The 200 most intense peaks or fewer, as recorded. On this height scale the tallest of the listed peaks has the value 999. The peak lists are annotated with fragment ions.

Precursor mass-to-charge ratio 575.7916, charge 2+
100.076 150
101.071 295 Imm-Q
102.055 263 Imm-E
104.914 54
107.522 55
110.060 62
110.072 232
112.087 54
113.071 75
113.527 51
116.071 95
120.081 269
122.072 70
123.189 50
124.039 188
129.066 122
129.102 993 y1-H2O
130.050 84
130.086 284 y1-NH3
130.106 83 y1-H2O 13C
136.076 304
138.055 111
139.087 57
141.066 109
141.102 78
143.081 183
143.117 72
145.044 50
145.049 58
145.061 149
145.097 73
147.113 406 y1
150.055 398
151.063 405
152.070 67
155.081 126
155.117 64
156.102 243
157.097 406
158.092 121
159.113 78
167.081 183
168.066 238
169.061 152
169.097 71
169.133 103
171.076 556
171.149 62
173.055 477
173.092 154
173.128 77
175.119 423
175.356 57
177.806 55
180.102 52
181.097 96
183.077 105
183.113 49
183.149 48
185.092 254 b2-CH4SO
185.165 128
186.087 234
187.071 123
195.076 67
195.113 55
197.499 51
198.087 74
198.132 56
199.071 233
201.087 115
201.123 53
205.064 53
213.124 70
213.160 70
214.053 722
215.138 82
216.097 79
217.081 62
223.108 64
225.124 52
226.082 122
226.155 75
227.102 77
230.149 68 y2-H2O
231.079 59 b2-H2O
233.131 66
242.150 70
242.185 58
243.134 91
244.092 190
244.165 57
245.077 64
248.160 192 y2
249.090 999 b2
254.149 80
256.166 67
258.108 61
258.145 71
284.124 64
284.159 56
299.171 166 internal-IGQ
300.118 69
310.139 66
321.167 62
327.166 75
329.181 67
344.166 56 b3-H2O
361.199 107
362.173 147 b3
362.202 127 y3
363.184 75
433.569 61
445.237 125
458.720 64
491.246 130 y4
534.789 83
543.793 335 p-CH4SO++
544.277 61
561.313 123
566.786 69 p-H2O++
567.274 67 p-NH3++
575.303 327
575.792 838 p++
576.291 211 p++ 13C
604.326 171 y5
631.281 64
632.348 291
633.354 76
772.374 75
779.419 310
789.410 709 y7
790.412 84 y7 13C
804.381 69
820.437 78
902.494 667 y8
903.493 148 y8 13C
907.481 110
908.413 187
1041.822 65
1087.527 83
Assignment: TM[Oxidation]IGQLENTK
Probability: 0.99
Alternative assignments: nothing close
Calculated mass: 1149.5700 Da
Precursor error: -1.2 ppm
Precursor neutral mass: 1149.569 Da
Order not fixed by the main ion series: T1-M2, G4-Q5

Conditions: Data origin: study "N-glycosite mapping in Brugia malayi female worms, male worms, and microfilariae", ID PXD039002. The sample derives from Brugia malayi. Experimental condition: material: whole worms; time: adult male; treatment: PNGase F deglycosylation in 18O water; extract: total tryptic peptides (no enrichment). Digest: trypsin. Instrument = Q Exactive.